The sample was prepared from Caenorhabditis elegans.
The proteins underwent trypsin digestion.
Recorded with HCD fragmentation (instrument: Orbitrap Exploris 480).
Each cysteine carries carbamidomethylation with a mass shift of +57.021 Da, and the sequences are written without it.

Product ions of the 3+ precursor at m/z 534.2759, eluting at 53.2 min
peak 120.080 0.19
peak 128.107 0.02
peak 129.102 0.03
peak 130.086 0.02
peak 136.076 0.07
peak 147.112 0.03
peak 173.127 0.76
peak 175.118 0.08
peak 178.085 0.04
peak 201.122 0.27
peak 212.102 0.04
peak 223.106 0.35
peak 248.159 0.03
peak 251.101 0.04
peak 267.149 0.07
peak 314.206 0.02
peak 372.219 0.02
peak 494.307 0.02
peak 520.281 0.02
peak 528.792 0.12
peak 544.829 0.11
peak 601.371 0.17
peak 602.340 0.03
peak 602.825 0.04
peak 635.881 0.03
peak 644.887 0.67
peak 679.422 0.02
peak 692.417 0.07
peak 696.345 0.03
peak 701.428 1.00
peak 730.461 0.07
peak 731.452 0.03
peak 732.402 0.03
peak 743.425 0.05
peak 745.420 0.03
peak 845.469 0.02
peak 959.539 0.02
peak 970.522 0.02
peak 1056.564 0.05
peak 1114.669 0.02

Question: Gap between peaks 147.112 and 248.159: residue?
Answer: Gap: 101.047 | Match: threonine (T) | Residue mass: 101.048

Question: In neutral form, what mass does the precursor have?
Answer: 1599.806 Da, the result of (m/z minus 1.00728) times 3.

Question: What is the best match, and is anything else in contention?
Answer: SYFFPNLAHYITK
Confidence in the match: 99%
Also possible: -

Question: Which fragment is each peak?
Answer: 147.112 y1; 248.159 y2; 732.402 y6; 845.469 y7; 959.539 y8; 1056.564 y9; 528.792 y9++; 251.101 b2; 129.102 y1-H2O; 130.086 y1-NH3; 520.281 y9-NH3++; 223.106 a2; 696.345 int. PNLAHY; 120.080 imm. F; 136.076 imm. Y

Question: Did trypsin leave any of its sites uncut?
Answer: There are none.